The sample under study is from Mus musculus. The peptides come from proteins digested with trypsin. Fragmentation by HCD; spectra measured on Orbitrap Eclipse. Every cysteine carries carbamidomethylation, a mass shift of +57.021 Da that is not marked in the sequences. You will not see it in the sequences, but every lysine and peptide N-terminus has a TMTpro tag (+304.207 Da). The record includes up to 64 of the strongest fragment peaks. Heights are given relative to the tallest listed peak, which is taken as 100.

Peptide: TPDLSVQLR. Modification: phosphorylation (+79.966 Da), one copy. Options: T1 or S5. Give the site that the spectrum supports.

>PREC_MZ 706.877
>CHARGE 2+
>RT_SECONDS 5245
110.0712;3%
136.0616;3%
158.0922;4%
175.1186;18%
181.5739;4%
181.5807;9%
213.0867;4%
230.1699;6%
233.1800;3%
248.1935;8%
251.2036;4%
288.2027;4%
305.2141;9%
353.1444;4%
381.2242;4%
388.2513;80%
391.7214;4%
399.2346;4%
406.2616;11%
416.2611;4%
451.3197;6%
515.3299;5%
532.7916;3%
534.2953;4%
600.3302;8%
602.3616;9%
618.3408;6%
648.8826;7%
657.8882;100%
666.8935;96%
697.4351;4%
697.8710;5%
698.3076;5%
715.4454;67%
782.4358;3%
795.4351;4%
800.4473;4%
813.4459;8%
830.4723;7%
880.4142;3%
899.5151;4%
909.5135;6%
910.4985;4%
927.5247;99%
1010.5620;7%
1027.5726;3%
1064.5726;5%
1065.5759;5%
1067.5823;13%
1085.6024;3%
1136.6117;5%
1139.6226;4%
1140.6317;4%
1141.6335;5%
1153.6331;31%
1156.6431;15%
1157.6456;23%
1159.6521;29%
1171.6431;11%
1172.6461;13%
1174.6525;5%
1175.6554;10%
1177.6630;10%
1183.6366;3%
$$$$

The peptide is T(ph)PDLSVQLR, with the modification on T1. When tested against y5 at 602.3616, y6 at 715.4454 and y8 at 927.5247, the placement at T1 holds and the placement at S5 does not.

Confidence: confident
What each peak is:
- 175.1186: y1
- 288.2027: y2
- 416.2611: y3
- 515.3299: y4
- 602.3616: y5
- 715.4454: y6
- 830.4723: y7
- 927.5247: y8
- 698.3076: b3
- 158.0922: y1-17
- 399.2346: y3-17
- 697.4351: y6-18
- 813.4459: y7-17
- 909.5135: y8-18
- 910.4985: y8-17
- 600.3302: b3-98
- 800.4473: b5-98
- 880.4142: b5-18
- 899.5151: b6-98
- 1027.5726: b7-98
- 657.8882: prec-98^2
- 697.8710: prec-18^2
- 213.0867: internal PD
- 305.2141: intact tag